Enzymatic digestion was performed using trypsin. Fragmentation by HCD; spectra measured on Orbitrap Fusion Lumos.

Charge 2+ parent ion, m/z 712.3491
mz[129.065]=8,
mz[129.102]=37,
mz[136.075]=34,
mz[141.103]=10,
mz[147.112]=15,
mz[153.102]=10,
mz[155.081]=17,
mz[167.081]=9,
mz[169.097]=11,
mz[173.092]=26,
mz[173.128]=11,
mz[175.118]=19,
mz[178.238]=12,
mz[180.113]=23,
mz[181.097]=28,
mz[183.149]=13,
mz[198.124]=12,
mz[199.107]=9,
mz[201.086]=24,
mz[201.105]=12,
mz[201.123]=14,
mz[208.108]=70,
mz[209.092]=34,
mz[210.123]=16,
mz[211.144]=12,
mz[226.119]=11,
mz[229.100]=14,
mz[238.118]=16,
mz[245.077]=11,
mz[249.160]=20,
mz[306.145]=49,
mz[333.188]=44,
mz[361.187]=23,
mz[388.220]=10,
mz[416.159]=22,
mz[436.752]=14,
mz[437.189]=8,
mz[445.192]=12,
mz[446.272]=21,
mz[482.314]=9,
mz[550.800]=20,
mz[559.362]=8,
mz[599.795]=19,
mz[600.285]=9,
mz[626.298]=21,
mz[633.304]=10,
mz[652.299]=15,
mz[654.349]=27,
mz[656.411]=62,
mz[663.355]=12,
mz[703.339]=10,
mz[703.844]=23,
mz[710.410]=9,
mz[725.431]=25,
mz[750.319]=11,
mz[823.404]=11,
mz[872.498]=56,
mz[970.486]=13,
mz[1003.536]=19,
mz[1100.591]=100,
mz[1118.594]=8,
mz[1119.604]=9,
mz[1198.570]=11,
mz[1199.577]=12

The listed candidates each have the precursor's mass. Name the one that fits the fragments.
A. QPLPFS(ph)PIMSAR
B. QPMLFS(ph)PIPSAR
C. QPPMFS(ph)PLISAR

The answer is QPPMFS(ph)PLISAR, option C.

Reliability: 0.99
Peak labels: {"175.118": "y1", "333.188": "y3", "446.272": "y4", "559.362": "y5", "656.411": "y6", "823.404": "y7", "970.486": "y8", "1198.570": "y10", "599.795": "y10²⁺", "226.119": "b2", "725.431": "y7-H3PO4", "872.498": "y8-H3PO4", "436.752": "y8-H3PO4²⁺", "1003.536": "y9-H3PO4", "1100.591": "y10-H3PO4", "550.800": "y10-H3PO4²⁺", "208.108": "b2-H2O", "209.092": "b2-NH3", "306.145": "b3-NH3", "437.189": "b4-NH3", "198.124": "a2", "663.355": "precursor-H3PO4²⁺", "703.339": "precursor-H2O²⁺", "703.844": "precursor-NH3²⁺", "173.128": "internal IS-CO", "183.149": "internal PL-CO", "201.105": "internal PM-CO", "201.123": "internal IS", "211.144": "internal PL", "229.100": "internal PM", "1199.577": "y10 isotope"}